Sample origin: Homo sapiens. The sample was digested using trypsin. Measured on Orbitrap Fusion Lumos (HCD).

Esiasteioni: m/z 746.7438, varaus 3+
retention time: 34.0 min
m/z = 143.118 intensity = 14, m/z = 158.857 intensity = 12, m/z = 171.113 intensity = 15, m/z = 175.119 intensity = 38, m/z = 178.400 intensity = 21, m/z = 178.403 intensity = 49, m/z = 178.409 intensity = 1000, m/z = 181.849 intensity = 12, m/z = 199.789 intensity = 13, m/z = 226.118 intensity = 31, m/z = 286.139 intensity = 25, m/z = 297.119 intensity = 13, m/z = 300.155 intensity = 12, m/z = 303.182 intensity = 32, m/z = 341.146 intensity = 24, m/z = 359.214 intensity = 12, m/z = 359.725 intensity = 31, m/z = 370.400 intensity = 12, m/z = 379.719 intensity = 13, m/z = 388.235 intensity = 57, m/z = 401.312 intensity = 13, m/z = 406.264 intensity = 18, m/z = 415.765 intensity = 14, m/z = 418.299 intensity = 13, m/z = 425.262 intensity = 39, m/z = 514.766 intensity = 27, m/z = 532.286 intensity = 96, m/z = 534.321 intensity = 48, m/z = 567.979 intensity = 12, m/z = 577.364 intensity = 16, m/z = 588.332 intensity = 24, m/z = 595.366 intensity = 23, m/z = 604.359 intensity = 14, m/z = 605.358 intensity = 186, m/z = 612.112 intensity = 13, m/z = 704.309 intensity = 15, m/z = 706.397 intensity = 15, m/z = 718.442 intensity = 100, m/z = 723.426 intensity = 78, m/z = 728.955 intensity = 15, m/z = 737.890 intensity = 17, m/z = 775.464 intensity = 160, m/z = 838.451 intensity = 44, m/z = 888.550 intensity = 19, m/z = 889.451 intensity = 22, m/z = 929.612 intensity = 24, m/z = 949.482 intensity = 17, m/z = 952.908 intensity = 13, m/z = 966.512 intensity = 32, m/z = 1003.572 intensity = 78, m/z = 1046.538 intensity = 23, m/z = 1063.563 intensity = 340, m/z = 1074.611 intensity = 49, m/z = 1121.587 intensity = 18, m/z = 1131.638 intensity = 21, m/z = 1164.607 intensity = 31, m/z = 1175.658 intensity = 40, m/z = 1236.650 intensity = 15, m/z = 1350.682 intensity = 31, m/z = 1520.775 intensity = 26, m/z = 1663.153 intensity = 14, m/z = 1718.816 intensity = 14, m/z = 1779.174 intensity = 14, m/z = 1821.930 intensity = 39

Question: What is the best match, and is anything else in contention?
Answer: (+304.21)-TQALGLDATPQDQAVLHR 99%

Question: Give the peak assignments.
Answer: 1063.56 = y9 | 605.36 = b3 | 775.46 = b5 | 718.44 = b4 | 532.29 = y9(2+) | 723.43 = y6 | 1003.57 = b7 | 1074.61 = b8 | 534.32 = b2 | 838.45 = y7 | 1175.66 = b9 | 425.26 = y3 | 175.12 = y1 | 966.51 = y8 | 226.12 = int(PQ) | 1164.61 = y10 | 1350.68 = y12 | 1520.78 = y14 | 286.14 = int(GLD) | 341.15 = int(PQD) | 588.33 = b3-NH3 | 1046.54 = y9-NH3 | 595.37 = y5 | 888.55 = b6 | 406.26 = b1 | 949.48 = y8-NH3 | 577.36 = a3 | 706.40 = y6-NH3 | 171.11 = int(LG) | 143.12 = int(LG-CO) | 300.16 = int(LDA)